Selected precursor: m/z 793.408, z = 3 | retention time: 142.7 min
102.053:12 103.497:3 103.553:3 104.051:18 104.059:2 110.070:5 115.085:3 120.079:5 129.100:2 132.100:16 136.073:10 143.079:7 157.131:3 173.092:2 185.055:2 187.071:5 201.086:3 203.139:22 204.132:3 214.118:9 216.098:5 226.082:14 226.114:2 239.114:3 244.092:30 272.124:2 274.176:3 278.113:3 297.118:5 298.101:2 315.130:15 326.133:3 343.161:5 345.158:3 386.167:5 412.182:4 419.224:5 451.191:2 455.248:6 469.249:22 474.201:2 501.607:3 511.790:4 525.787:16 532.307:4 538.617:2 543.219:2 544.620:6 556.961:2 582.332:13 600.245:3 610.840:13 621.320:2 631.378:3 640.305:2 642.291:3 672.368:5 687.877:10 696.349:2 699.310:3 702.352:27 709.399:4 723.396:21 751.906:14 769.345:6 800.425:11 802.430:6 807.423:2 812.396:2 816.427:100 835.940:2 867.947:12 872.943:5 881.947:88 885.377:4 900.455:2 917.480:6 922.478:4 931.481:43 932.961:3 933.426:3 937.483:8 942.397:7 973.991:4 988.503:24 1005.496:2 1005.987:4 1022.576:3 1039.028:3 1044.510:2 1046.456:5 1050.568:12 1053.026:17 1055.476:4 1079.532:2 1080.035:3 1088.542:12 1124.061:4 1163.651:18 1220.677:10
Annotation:
132.10 → y1 +L
203.14 → y2 +A
274.18 → y3 +A
933.43 → y9
672.37 → b6
800.43 → b8 +GA
937.48 → b9 +H
469.25 → b9^2
1050.57 → b10 +I
525.79 → b10^2
1163.65 → b11 +L
582.33 → b11^2
1220.68 → b12 +G
610.84 → b12^2
687.88 → b14^2 +PG
723.40 → b15^2 +A
751.91 → b16^2 +G
816.43 → b17^2 +E
881.95 → b18^2 +M
931.48 → b19^2 +V
988.50 → b20^2 +N
1053.03 → b21^2 +E
1088.54 → b22^2 +A
1124.06 → b23^2 +A
807.42 → b17-H2O^2
872.94 → b18-H2O^2
922.48 → b19-H2O^2
1044.51 → b21-NH3^2
1079.53 → b22-H2O^2
1080.04 → b22-NH3^2
1022.58 → a10
173.09 → EA-CO internal
187.07 → GE internal
201.09 → EA internal
214.12 → VN internal
216.10 → NE-CO internal
226.08 → NE-H2O internal
244.09 → NE internal
272.12 → EAA internal
297.12 → NEA-H2O internal
315.13 → NEA internal
343.16 → VNE internal
345.16 → MVN internal
386.17 → NEAA internal
412.18 → PGAGE internal
474.20 → EMVN internal
543.22 → PGAGEM internal
102.05 → Imm-E
104.05 → Imm-M
110.07 → Imm-H
Potential peptides: {"STDRVLGAHILGPGAGEMVNEAAL": "99%"}
PTMs: none
Formula: C101H168N30O34S
Theoretical neutral mass: 2377.2060 Da
Share of listed intensity explained: 76%
Protein: Dihydrolipoyl dehydrogenase, mitochondrial (DLD, P09622)
Protein's organism: Homo sapiens
Neutral mass: 2377.202 Da
Peptide ends: one end was not made by the enzyme
Order not fixed by the main ion series: S1-L6, G7-A8, P13-G14

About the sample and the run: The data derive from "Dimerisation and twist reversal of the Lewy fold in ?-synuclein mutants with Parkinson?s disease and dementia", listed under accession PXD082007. The sample was prepared from Homo sapiens. Sample details: material: brain; extract: sarkosyl-insoluble fraction; method: label-free LC-MS/MS, Q Exactive Plus. Digest: trypsin. For these spectra the fragmentation method was HCD.